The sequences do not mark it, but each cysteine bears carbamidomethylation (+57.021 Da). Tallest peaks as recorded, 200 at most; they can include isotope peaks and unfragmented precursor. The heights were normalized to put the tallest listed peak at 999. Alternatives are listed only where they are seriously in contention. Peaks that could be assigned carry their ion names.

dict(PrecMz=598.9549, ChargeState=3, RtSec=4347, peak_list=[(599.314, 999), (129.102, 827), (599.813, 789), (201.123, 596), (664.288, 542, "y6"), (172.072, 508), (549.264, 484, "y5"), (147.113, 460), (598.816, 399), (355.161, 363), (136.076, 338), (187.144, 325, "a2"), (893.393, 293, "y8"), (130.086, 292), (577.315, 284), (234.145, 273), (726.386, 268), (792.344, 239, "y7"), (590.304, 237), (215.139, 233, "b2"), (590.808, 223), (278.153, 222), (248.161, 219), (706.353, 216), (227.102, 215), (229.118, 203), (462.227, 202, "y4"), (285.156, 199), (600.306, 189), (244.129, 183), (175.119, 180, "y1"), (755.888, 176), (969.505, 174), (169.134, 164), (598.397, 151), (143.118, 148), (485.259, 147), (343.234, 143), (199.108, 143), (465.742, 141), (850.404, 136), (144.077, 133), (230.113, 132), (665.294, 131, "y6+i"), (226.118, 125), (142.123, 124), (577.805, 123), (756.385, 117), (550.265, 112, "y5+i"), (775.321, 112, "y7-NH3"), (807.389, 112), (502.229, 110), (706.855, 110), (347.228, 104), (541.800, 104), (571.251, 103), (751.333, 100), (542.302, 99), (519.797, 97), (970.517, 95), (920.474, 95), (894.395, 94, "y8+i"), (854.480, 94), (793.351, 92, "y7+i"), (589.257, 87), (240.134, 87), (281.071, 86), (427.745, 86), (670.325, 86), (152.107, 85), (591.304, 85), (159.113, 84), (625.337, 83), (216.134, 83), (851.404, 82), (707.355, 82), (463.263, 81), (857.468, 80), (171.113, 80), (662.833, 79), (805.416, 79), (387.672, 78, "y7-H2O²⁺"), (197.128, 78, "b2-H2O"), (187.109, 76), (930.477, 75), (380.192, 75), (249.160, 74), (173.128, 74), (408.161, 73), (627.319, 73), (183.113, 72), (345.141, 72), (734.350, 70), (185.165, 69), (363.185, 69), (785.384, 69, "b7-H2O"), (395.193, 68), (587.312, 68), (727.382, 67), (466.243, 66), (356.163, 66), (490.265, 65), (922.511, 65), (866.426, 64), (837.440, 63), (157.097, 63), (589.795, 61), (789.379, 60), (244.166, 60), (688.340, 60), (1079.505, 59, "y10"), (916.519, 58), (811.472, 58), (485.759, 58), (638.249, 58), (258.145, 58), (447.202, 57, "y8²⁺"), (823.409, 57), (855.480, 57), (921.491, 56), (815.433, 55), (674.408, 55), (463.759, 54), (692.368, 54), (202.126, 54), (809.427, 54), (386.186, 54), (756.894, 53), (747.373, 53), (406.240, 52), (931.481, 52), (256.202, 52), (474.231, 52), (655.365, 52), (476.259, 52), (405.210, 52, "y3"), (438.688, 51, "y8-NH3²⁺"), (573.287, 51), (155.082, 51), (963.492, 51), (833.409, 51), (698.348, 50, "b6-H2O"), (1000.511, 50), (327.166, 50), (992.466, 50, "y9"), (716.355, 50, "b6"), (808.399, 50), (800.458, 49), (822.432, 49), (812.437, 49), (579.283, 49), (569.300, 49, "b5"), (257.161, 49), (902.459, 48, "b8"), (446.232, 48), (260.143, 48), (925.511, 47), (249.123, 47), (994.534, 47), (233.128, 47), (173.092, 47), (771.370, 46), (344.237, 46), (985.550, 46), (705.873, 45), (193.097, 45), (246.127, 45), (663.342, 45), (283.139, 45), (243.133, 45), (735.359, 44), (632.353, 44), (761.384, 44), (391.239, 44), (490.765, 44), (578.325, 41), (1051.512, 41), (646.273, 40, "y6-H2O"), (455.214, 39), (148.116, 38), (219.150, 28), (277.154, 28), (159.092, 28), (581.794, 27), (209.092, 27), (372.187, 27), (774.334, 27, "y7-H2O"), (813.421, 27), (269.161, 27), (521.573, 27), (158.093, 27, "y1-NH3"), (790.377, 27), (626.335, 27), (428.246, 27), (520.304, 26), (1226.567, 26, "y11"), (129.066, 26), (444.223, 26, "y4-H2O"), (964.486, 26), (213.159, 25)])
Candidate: LTPEQFSVTQDSGTER (99%)
Mods: none | Error: -0.2 ppm | Matched intensity: 17% | Backbone bonds with an ion: 11 of 15 | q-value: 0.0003 | From protein: Peptide-methionine (R)-S-oxide reductase (NEMVEDRAFT_v1g90236, A7RQQ7) | Location: 10-25 | Protein's organism: Nematostella vectensis

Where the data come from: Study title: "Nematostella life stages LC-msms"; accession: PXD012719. This one is from Nematostella vectensis. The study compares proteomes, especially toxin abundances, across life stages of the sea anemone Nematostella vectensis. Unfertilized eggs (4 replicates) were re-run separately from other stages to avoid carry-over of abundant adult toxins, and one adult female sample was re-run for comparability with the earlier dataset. Proteolysis was carried out with trypsin. The instrument was Q Exactive, and the fragmentation method was HCD.